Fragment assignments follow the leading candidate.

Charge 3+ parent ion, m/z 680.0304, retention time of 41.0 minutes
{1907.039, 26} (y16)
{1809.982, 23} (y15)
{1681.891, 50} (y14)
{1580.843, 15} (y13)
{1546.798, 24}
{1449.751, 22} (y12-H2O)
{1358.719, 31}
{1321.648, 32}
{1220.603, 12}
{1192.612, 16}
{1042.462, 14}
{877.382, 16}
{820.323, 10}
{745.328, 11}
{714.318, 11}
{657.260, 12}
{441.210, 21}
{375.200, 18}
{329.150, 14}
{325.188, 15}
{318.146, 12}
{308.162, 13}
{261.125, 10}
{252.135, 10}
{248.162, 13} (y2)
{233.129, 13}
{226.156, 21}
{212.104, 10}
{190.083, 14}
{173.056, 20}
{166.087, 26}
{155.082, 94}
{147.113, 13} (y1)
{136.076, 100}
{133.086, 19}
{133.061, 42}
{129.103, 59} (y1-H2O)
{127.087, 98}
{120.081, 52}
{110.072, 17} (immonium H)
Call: MPKTLQELRAHENEITK - fairly confident
PTMs: none
Calculated mass: 2037.0677 Da
Explained intensity: 23%
Bond coverage: 6 of 16
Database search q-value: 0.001
From protein: Decorin (DCN, P07585)
Residues: 148-164
Organism: Homo sapiens
Neutral mass: 2037.069 Da
Residues whose order the peaks leave open: L5-I15

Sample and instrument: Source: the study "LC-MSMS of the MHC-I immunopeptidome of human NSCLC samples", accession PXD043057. Biological source: Homo sapiens. Prep note: protease digestion skipped. Source instrument: orbitrap.